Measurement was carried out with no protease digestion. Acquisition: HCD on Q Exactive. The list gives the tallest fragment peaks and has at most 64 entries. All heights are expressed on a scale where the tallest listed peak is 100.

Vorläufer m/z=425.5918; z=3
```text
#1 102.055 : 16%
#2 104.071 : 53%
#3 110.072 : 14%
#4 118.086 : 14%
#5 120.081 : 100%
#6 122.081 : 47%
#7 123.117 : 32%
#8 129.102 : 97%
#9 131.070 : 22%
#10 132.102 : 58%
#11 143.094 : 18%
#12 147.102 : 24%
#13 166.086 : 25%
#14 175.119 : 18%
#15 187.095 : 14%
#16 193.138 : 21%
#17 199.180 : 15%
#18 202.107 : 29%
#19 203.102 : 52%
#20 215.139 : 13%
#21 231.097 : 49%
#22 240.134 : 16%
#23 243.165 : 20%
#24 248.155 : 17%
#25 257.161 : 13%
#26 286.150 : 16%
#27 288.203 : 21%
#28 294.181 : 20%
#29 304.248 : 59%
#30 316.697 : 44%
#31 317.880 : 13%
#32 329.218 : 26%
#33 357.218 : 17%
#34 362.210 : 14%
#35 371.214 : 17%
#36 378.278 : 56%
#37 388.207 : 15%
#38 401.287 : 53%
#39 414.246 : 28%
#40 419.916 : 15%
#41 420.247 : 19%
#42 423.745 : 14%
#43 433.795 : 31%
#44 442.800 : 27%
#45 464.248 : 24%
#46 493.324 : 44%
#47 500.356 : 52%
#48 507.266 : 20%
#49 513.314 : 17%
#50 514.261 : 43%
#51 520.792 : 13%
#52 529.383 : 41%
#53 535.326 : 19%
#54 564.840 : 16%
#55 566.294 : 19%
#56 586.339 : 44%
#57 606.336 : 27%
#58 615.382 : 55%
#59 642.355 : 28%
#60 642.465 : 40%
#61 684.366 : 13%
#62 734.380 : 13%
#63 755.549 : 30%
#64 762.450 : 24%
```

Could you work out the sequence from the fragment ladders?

The precursor appears at m/z 425.5918 with charge 3+; its neutral mass is 1273.754 Da.

y ions read from the C-terminal end; the starting point is water plus a proton (19.018):
y1 175.119: +156.101 = R
y2 288.203: +113.084 = L/I
y3 401.287: +113.084 = L/I
y4 500.356: +99.069 = V
y5 615.382: +115.026 = D
y6 762.450: +147.068 = F
Remainder from the last y ion to MH+: 512.31 = unidentified residues

b ladder from the N-terminus, baseline proton = 1.007:
b2 286.150: +285.143 = a gap (could be E + R, or V + W, in either order)
b3 414.246: +128.096 = K
b4 513.314: +99.068 = V

From these steps alone: <gap 285.143>KVFDVLLR. I and L are not distinguished.

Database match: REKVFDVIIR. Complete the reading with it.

Gap 285.143 -> RE (285.144)
Peptide mass: 1273.751 Da (calculated).

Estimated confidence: near certain, 99%
Fragment annotation:
- 102.055: Imm-E
- 120.081: Imm-F
- 175.119: y1
- 248.155: b4-H2O^2
- 257.161: b4^2
- 286.150: b2
- 288.203: y2
- 388.207: b6^2
- 401.287: y3
- 414.246: b3
- 419.916: prec-NH3^3
- 420.247: prec-NH3^3 iso1
- 500.356: y4
- 513.314: b4
- 615.382: y5
- 762.450: y6